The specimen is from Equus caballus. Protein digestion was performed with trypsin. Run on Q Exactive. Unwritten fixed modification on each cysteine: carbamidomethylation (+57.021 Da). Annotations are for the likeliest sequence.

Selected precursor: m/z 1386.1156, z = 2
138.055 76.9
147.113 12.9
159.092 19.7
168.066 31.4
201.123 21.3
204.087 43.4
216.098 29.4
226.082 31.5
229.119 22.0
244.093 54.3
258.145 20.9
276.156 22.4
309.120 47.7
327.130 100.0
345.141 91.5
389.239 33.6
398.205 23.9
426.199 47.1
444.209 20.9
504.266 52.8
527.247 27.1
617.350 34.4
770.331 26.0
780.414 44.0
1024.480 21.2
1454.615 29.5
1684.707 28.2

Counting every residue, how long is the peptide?
Its length is 23 residues.

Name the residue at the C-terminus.
Lysine, written K.

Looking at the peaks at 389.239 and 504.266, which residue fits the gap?
Observed 115.027, residue mass 115.027, matched to aspartate (D).

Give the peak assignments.
147.113 y1, 159.092 W immonium, 201.123 TV internal, 216.098 a2, 226.082 b2-H2O, 229.119 LD internal, 244.093 b2, 258.145 y2-H2O, 276.156 y2, 327.130 b3-H2O, 345.141 b3, 389.239 y3, 426.199 b4-H2O, 444.209 b4, 504.266 y4, 527.247 b5-H2O, 617.350 y5, 770.331 b7-H2O, 780.414 y6, 1024.480 y8, 1454.615 y12, 1684.707 y14

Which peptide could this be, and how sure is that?
1) ENTVTNEWITEGEEDEDYLDLEK - 0.90

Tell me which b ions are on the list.
b2, b3 and b4.